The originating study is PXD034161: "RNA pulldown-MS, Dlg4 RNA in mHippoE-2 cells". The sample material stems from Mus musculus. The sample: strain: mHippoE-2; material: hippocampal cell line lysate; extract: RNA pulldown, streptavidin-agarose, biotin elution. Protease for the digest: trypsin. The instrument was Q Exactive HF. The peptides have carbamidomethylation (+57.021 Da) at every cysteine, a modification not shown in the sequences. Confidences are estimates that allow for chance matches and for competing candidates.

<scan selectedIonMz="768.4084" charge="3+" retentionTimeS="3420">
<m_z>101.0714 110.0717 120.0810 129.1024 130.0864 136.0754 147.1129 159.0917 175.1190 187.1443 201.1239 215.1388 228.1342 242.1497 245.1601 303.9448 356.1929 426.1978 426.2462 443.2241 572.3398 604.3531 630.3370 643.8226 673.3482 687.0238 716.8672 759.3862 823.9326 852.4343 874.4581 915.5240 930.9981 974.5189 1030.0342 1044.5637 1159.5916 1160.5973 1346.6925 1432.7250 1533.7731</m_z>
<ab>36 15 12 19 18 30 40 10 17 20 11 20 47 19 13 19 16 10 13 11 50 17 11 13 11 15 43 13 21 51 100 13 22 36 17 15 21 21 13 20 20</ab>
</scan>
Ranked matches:
- GGLQSITLTSSVDESQKPNTLK - high, 99%
Mods: none
Calculated monoisotopic mass: 2302.2016 Da
Precursor error: +0.8 ppm
Bonds covered: 13 of 21
Source protein: DNA-directed RNA polymerase, mitochondrial (Polrmt, Q8BKF1)
Location: 1063-1084
Taxon: Mus musculus
Assigned peaks: immonium Q = 101.0714; y_1-H2O = 129.1024; y_1-NH3 = 130.0864; y_1 = 147.1129; internal-IT-CO = 187.1443; internal-SI = 201.1239; internal-IT = 215.1388; b_3 = 228.1342; internal-LQ = 242.1497; b_4 = 356.1929; b_5-NH3 = 426.1978; b_5 = 443.2241; y_5 = 572.3398; y_12(2+) = 673.3482; y_13(2+) = 716.8672; y_15(2+) = 823.9326; y_16(2+) = 874.4581; y_8 = 915.5240; y_17(2+) = 930.9981; y_18(2+) = 974.5189; y_19-NH3(2+) = 1030.0342; y_9 = 1044.5637; y_10 = 1159.5916; y_10+i = 1160.5973; y_13 = 1432.7250; y_14 = 1533.7731